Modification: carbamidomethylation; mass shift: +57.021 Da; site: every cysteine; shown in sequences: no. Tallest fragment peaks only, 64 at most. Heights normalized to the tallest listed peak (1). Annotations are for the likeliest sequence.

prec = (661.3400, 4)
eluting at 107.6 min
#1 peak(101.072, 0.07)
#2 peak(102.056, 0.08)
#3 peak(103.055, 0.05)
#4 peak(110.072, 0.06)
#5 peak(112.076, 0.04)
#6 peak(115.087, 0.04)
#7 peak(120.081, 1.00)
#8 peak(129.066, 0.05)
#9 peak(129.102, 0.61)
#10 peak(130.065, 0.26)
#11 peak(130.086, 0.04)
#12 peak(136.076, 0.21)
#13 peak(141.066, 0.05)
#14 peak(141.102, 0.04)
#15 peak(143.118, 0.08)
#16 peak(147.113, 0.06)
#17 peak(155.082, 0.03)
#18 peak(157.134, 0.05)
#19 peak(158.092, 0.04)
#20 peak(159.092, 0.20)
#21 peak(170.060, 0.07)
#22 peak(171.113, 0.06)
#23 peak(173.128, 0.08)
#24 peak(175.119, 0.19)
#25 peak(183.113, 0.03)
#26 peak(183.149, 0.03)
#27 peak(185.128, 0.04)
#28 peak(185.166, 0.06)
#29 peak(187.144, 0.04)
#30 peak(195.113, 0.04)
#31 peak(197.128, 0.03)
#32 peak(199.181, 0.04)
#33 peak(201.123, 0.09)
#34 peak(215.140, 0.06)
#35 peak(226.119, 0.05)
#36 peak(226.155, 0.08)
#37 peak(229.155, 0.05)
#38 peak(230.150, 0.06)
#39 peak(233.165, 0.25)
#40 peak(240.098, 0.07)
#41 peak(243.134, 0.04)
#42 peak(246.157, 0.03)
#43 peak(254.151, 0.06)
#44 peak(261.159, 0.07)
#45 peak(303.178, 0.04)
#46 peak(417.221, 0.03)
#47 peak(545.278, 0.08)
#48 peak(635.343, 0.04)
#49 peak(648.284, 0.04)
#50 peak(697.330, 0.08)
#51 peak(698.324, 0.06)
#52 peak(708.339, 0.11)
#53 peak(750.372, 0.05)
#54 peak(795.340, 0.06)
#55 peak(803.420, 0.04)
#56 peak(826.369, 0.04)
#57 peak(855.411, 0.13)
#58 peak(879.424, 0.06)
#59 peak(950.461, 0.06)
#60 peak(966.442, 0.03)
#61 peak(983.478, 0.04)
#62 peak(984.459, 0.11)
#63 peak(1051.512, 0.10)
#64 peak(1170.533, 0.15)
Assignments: 120.081: imm. F; 233.165: a2; 136.076: imm. Y; 159.092: imm. W; 175.119: y1; 1170.533: y8; 855.411: y6; 984.459: y7; 708.339: y5; 102.056: imm. E; 545.278: y4; 261.159: b2; 101.072: imm. Q; 230.150: int(TK); 215.140: int(LE-CO); 303.178: y2; 158.092: y1-NH3; 243.134: int(LE); 417.221: y3
What it could be:
#1 FLEQQNKLLETKWQ[Deamidated]FYQNQR, probability 85%
#2 none of these, probability 15%
Intensity explained: 48%; Protein match: Keratin, type II cuticular Hb5 (KRT85, P78386); Residues: 143-162

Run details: organism=Homo sapiens. Recorded for this sample: material: peripheral blood mononuclear cells; treatment: inflammatory stimulation; extract: nuclear proteins; method: Q Exactive LC-MS/MS. Protease used: trypsin. Frag. method: HCD.